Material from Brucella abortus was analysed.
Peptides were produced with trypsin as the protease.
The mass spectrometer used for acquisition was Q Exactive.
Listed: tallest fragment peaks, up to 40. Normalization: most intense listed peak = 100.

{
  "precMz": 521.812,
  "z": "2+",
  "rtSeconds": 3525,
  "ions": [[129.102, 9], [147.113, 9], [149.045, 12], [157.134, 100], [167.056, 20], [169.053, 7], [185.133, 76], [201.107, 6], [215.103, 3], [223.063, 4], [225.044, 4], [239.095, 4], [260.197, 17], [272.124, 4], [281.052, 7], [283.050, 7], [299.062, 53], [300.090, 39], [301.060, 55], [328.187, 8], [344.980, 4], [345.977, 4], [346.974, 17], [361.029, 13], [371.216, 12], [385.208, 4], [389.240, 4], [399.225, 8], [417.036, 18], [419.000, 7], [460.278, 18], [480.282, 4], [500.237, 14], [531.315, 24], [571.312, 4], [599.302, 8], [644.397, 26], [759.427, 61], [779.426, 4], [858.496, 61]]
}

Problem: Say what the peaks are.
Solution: 147.113 [y1]; 260.197 [y2]; 389.240 [y3]; 460.278 [y4]; 531.315 [y5]; 644.397 [y6]; 759.427 [y7]; 858.496 [y8]; 399.225 [b4]; 129.102 [y1-H2O]; 371.216 [y7-H2O++]; 157.134 [a2]; 215.103 [internal-VD]; 272.124 [internal-AAE]; 328.187 [internal-LVD]; 385.208 [internal-LAAE]

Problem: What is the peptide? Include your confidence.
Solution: ALVDLAAELK (99%)

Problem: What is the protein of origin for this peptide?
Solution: Homospermidine synthase (BruAb2_0078, Q57A05), residues 175 to 184.